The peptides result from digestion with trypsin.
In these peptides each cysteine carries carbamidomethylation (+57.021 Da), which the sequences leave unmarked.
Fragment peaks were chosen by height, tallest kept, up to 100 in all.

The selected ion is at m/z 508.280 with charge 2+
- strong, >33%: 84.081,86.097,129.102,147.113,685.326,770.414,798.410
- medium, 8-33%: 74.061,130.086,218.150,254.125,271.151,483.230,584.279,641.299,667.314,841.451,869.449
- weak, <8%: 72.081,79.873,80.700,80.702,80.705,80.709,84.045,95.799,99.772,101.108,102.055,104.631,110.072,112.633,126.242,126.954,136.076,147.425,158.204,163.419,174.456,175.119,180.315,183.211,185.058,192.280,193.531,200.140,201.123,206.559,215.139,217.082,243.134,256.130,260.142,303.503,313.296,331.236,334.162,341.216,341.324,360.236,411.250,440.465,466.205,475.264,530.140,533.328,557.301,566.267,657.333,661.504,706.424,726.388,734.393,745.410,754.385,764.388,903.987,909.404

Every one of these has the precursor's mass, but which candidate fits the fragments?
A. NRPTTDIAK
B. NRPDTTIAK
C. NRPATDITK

Option B: NRPDTTIAK.

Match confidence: high, 99%
Matched peaks: 147.113 y1, 218.150 y2, 331.236 y3, 533.328 y5, 745.410 y7, 271.151 b2, 483.230 b4, 584.279 b5, 685.326 b6, 798.410 b7, 869.449 b8, 129.102 y1-H2O, 130.086 y1-NH3, 200.140 y2-H2O, 201.123 y2-NH3, 254.125 b2-NH3, 466.205 b4-NH3, 566.267 b5-H2O, 667.314 b6-H2O, 334.162 b6-H2O 2+, 657.333 a6, 770.414 a7, 841.451 a8, 215.139 internal-TI, 217.082 internal-DT, 74.061 Imm-T, 84.081 Imm-K-NH3, 86.097 Imm-L/I, 101.108 Imm-K